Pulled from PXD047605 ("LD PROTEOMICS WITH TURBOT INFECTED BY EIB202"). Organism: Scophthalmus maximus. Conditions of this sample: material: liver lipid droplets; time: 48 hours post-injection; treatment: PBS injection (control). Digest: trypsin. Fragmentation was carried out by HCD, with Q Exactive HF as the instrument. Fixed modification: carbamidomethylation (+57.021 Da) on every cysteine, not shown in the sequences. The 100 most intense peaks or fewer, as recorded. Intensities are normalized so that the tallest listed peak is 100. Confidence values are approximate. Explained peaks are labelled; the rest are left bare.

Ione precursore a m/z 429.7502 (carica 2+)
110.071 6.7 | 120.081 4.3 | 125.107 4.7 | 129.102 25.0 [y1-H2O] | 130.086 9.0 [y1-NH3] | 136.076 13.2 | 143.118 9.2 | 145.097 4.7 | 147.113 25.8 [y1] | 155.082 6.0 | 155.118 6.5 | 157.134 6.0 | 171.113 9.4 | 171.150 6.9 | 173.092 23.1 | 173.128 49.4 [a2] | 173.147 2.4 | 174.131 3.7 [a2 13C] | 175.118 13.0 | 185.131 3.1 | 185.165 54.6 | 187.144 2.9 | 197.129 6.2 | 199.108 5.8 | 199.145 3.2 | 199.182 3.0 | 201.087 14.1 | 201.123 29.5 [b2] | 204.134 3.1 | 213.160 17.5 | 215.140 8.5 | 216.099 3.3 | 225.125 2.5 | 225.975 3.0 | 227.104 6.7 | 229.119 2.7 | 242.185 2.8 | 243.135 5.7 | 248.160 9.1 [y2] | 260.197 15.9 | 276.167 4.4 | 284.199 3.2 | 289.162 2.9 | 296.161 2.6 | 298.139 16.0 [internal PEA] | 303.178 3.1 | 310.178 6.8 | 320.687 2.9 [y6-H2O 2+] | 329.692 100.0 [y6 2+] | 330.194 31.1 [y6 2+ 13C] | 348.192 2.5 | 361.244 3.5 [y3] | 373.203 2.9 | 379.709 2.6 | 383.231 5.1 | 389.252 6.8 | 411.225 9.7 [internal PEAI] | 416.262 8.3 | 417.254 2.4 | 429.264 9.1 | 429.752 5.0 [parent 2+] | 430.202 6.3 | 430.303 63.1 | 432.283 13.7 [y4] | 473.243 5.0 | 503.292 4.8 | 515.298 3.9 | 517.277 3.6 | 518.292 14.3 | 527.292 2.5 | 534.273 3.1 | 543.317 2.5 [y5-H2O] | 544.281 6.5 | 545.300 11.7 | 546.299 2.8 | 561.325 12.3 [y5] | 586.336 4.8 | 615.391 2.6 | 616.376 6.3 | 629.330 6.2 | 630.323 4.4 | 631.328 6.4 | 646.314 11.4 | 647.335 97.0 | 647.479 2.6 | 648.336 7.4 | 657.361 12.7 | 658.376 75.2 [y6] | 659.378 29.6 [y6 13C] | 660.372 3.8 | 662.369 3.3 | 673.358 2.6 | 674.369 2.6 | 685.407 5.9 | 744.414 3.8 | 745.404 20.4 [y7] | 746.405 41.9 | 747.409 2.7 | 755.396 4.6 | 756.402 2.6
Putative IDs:
#1 LSPEAITK	99%
Modifications: none
Formula: C38H67N9O13
Calculated mass: 857.4858 Da
Intensity explained: 40%
Bonds covered: 7 of 7
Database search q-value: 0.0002
Precursor neutral mass: 857.486 Da
Order taken from the database: none